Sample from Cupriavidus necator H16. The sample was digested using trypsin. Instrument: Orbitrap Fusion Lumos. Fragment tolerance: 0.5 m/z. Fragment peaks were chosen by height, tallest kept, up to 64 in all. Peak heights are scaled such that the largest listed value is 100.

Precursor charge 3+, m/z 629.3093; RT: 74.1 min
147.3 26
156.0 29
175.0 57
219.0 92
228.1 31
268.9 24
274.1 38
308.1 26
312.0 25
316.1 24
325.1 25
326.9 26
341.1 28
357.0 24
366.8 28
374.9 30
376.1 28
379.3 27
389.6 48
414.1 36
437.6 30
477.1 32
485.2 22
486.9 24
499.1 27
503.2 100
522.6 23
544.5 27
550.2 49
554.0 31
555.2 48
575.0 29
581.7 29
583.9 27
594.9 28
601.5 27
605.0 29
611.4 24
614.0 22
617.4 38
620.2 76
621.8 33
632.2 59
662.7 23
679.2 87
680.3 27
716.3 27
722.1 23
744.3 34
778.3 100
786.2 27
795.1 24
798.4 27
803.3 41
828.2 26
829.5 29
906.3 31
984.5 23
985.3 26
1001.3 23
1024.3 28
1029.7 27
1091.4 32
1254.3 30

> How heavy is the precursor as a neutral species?
From (m/z − 1.00728) × 3 we get 1884.906 Da.

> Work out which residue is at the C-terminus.
R (arginine).

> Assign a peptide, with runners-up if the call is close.
M[+15.9949]VEKQYGQQVEFEVR
Match probability: 0.99
Close rivals: none

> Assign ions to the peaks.
y1 +R (175.0) | y2 +V (274.1) | y4 +FE (550.2) | y5 +E (679.2) | y6 +V (778.3) | y6++ (389.6) | y7 +Q (906.3) | y9 +GQ (1091.4) | b5 (632.2) | b6 +Y (795.1) | b9++ +GQQ (555.2) | a2 (219.0) | y5 isotope (680.3)

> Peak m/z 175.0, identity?
m/z 175.0, ion y1, the last residue (R), charge 1+.

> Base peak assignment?
Ion y6 is the peak at m/z 778.3: the last 6 residues (VEFEVR), charge 1+.

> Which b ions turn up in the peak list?
b5, b6 and b9.